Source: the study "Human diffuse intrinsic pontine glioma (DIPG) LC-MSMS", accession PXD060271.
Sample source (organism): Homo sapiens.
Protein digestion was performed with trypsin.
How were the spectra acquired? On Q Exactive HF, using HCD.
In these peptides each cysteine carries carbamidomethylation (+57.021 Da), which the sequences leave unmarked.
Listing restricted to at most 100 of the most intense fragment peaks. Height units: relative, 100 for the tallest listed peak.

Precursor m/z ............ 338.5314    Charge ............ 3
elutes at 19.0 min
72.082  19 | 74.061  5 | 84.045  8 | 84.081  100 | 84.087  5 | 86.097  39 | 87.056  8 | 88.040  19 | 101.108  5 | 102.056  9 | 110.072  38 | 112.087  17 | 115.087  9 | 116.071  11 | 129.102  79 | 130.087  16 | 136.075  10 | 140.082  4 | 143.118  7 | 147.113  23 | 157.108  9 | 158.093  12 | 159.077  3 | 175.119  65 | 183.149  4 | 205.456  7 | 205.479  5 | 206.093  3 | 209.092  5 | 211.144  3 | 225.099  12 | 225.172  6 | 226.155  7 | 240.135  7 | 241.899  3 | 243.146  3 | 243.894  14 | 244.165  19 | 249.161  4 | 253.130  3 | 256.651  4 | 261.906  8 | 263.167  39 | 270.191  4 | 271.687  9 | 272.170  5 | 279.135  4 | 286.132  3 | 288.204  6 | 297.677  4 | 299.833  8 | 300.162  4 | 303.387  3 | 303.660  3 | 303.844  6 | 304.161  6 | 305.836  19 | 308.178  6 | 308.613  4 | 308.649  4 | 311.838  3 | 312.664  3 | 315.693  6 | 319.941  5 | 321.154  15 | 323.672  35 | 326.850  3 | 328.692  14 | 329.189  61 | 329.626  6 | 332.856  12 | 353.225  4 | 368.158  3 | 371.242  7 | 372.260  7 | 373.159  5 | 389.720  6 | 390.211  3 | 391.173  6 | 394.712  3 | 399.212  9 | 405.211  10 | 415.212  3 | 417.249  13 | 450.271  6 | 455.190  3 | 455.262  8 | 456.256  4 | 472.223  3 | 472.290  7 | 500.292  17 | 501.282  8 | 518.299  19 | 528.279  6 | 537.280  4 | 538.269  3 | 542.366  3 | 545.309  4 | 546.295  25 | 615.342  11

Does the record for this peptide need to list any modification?
The answer is no.

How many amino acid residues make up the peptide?
The peptide is 9 residues long.

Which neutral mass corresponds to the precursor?
Neutral mass = 3 × (m/z − 1.00728) = 1012.572 Da.

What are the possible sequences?
NKNDGLKPK, 95%

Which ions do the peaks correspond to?
mz,ion
74.061,y1^2
84.081,imm(K-NH3)
86.097,imm(L/I)
87.056,a1
88.040,imm(D)
101.108,imm(K)
129.102,y1-H2O
130.087,y1-NH3
147.113,y1
226.155,y2-H2O
243.146,b2
244.165,y2
271.687,y5^2
312.664,b6-H2O^2
329.189,a3
332.856,parent-NH3^3
372.260,y3
450.271,y8^2
455.190,b4-NH3
472.223,b4
542.366,y5